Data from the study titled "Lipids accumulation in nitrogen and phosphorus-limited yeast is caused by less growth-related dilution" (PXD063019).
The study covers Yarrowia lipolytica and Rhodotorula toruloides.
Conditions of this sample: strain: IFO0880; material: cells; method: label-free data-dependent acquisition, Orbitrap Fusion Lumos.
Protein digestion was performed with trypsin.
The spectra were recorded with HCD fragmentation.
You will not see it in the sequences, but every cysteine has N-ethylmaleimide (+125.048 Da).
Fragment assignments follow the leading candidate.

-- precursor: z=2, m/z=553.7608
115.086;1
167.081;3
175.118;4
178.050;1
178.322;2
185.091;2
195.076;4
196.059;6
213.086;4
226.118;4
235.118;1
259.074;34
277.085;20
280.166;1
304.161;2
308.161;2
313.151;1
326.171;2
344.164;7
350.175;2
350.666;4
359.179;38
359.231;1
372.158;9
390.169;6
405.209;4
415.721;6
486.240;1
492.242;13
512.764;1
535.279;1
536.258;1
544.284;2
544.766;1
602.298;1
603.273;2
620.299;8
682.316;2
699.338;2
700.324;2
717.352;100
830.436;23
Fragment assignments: y1 (175.118), b2-CH4SO (213.086), int(PQ) (226.118), b2-H2O (259.074), b2 (277.085), y2 (304.161), int(PQS) (313.151), b3-CH4SO (326.171), y6-H2O++ (350.175), y6-NH3++ (350.666), y6++ (359.179), b3-H2O (372.158), b3 (390.169), y3 (405.209), y7++ (415.721), int(M(ox)LPQ) (486.240), y4 (492.242), y5-NH3 (603.273), y5 (620.299), y6-H2O (699.338), y6-NH3 (700.324), y6 (717.352), y7 (830.436)
Proposed peptide: EM(ox)LPQSTER - 99%
Modified residues: oxidation on M2
Molecular formula: C44H75N13O18S
Monoisotopic mass: 1105.5074 Da
Error: -0.3 ppm
Intensity explained: 88%
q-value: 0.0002
Measured neutral mass: 1105.507 Da